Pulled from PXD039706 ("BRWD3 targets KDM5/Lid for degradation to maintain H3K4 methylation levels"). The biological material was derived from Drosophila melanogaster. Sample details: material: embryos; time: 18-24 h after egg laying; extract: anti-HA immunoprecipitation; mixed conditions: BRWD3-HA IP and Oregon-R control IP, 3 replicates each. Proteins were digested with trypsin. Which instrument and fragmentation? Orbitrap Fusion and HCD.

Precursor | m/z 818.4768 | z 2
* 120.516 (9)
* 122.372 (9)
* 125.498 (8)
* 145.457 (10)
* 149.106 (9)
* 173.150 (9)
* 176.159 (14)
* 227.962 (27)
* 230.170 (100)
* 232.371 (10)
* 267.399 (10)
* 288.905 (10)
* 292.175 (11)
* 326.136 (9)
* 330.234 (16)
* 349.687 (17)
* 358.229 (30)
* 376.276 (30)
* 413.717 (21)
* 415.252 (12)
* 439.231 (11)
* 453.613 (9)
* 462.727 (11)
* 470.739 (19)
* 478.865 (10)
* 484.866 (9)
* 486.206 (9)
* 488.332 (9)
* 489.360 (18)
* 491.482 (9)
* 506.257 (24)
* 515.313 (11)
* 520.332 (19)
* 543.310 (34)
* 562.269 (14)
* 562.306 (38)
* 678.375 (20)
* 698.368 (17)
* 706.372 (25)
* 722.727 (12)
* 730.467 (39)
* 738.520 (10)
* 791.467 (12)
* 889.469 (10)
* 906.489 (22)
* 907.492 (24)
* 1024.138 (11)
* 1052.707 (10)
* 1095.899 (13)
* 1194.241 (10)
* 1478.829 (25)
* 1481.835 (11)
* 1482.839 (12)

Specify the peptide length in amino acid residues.
Its length is 11 residues.

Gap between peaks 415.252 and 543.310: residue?
The spacing of 128.058 matches glutamine (Q), whose residue mass is 128.059.

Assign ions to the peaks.
376.276 y_1
520.332 y_3
730.467 y_5
358.229 b_1
415.252 b_2
543.310 b_3
706.372 b_4
906.489 b_6
889.469 b_6-NH3
330.234 a_1
515.313 a_3
678.375 a_4
230.170 tag ion
907.492 b_6 M+1

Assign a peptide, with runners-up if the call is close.
(tmt)-QGQYLSPIGSK(tmt) [0.99]

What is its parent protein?
Protein singed (sn, Q24524), residues 242 to 252.